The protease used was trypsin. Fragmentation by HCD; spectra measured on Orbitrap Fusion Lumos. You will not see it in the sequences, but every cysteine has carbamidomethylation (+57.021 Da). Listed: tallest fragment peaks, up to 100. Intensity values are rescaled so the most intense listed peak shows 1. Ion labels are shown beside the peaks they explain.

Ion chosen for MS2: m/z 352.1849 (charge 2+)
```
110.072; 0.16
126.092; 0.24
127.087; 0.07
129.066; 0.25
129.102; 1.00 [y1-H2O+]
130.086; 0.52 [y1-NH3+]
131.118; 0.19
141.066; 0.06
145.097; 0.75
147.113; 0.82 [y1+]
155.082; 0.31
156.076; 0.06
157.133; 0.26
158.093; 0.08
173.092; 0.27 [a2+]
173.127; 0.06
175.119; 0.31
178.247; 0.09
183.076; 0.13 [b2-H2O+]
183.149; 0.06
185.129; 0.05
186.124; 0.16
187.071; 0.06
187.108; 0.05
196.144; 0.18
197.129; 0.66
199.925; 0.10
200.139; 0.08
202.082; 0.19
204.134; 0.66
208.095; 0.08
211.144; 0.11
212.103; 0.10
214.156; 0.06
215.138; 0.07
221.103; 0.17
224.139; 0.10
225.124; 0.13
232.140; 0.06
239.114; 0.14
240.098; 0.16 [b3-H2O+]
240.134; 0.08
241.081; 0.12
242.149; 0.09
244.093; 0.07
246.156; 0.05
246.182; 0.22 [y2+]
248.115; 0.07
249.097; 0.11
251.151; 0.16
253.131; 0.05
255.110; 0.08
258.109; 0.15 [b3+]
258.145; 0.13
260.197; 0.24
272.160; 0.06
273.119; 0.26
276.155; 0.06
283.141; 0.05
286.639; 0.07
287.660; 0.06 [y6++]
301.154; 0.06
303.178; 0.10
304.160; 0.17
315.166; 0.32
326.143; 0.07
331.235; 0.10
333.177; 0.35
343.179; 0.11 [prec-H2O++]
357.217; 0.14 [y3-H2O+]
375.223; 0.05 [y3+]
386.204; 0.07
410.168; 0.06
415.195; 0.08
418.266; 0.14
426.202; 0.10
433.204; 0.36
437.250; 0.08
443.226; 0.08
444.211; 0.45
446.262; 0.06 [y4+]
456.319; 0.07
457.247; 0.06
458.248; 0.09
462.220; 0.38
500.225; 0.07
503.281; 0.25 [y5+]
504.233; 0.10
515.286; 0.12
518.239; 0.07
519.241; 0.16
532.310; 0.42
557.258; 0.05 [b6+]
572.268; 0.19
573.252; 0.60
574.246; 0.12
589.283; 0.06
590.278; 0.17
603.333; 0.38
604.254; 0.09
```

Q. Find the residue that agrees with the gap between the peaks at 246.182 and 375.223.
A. The separation is 129.041, consistent with glutamate (E) at residue mass 129.043.

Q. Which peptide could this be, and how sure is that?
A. EAGAEVK
Probability: 0.99
Other possibilities: none in contention

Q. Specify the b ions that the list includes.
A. b3 and b6.